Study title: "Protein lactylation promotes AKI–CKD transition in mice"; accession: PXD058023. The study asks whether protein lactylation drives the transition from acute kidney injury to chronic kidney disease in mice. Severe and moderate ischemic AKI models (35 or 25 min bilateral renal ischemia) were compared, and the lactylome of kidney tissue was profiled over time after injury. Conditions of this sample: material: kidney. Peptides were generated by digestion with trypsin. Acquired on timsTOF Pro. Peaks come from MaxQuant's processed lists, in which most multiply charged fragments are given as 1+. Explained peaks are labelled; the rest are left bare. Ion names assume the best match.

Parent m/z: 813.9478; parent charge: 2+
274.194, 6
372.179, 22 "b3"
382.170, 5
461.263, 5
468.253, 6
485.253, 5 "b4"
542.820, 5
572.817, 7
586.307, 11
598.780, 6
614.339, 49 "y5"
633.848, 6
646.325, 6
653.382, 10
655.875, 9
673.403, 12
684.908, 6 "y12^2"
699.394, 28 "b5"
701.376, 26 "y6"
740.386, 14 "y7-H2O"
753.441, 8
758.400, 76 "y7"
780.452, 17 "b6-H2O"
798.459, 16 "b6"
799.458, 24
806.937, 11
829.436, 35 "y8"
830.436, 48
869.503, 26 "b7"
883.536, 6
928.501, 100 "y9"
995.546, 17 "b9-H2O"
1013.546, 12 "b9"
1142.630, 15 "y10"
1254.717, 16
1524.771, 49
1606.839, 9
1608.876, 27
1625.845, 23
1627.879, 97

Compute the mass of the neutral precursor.
From (m/z − 1.00728) × 2 we get 1625.881 Da.

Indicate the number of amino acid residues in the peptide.
14 residues in total.

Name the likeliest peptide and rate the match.
EELLK(+86.04)VAGSPGWVR
Probability correct: 90%

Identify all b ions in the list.
b3, b4, b5, b6, b7 and b9.